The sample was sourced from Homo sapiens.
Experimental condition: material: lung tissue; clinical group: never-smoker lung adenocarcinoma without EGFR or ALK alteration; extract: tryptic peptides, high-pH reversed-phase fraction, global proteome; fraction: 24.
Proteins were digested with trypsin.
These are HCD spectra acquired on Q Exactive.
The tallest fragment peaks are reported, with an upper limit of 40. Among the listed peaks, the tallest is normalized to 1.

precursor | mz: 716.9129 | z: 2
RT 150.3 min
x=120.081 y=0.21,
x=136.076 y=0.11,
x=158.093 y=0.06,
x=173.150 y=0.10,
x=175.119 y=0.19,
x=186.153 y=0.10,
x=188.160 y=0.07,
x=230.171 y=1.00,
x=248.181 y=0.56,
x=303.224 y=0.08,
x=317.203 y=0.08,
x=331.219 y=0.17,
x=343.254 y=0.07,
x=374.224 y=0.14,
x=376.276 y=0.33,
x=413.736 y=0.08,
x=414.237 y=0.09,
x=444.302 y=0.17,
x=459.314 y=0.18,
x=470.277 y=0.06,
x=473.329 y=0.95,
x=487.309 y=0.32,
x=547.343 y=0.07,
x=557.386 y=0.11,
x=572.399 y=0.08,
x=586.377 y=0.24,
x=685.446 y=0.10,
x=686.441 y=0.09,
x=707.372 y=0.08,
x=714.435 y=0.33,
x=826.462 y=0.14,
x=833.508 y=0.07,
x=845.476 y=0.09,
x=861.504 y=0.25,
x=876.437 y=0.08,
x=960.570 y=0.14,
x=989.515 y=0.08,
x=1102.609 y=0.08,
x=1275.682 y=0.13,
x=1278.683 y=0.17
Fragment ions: 158.093 y1-NH3 | 175.119 y1 | 230.171 tag ion | 303.224 a1 | 331.219 b1 | 444.302 b2 | 557.386 b3 | 685.446 b4 | 845.476 b5 | 876.437 y8 | 989.515 y9 | 1102.609 b8
Assignment: [TMT6plex]-TLIQC[Carbamidomethyl]LGSVGR
Confidence: 0.99
Runners-up: none found
Modifications: a TMT 6/10/11-plex tag on the N-terminus and carbamidomethylation on C5; Elemental formula: C58[13C]4H110N17[15N]O18S; Calculated monoisotopic mass: 1431.8071 Da; Error: +2.9 ppm; Explained intensity: 30%; Species: Homo sapiens; Neutral mass: 1431.811 Da; Order not shown by the fragments: L6-S8, V9-G10